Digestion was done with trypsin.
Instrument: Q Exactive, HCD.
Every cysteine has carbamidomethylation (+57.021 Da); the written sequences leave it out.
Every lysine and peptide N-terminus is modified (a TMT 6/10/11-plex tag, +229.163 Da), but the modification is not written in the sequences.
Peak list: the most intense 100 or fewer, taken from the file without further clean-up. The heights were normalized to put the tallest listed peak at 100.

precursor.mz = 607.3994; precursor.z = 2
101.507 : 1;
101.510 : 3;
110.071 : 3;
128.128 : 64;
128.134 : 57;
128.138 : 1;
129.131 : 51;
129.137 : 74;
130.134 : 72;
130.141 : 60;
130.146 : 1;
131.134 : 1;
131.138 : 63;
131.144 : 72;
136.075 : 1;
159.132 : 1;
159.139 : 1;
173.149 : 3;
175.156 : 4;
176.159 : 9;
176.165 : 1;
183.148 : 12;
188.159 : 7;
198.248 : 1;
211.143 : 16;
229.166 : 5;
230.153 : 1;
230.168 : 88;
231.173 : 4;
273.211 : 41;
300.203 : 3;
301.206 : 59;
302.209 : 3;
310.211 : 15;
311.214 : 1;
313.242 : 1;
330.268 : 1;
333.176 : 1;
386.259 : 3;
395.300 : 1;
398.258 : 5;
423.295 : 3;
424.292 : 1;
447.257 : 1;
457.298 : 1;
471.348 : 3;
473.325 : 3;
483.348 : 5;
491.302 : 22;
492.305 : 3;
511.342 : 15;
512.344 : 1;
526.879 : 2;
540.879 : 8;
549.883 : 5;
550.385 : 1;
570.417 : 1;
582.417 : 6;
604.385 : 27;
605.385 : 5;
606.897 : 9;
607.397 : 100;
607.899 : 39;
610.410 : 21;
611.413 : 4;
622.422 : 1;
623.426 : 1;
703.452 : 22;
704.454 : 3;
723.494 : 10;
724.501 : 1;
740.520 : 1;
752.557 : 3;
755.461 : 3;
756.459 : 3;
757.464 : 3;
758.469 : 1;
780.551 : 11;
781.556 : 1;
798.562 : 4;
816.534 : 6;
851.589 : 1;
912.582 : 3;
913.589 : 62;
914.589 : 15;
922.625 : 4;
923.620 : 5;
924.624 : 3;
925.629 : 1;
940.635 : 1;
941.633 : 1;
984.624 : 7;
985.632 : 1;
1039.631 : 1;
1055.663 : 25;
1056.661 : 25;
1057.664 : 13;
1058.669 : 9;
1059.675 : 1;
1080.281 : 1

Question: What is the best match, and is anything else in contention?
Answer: APLVLKD (prob. 0.99)

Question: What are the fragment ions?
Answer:
y2: 491.30
y3: 604.39
y4: 703.45
y5: 816.53
y6: 913.59
y6++: 457.30
b1: 301.21
b2: 398.26
b3: 511.34
b4: 610.41
b5: 723.49
b6++: 540.88
a1: 273.21
a3: 483.35
a4: 582.42
precursor++: 607.40
int. PL-CO: 183.15
int. PL: 211.14
int. PLV: 310.21
int. PLVL: 423.30
int. LK: 471.35
int. VLK: 570.42
int. PLVLK: 780.55
cleaved tag: 230.17
tag reporter: 128.13
tag reporter: 128.13
tag reporter: 128.14
tag reporter: 129.13
tag reporter: 129.14
tag reporter: 130.13
tag reporter: 130.14
tag reporter: 130.15
tag reporter: 131.13
tag reporter: 131.14
tag reporter: 131.14
cleaved tag isotope: 231.17
b1 isotope: 302.21
int. PLV isotope: 311.21
y2 isotope: 492.31
b3 isotope: 512.34
y3 isotope: 605.39
precursor++ isotope: 607.90
b4 isotope: 611.41
y4 isotope: 704.45
b5 isotope: 724.50
int. PLVLK isotope: 781.56
y6 isotope: 914.59

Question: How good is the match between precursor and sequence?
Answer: A theoretical m/z of 607.3997 puts the error at -0.4 ppm.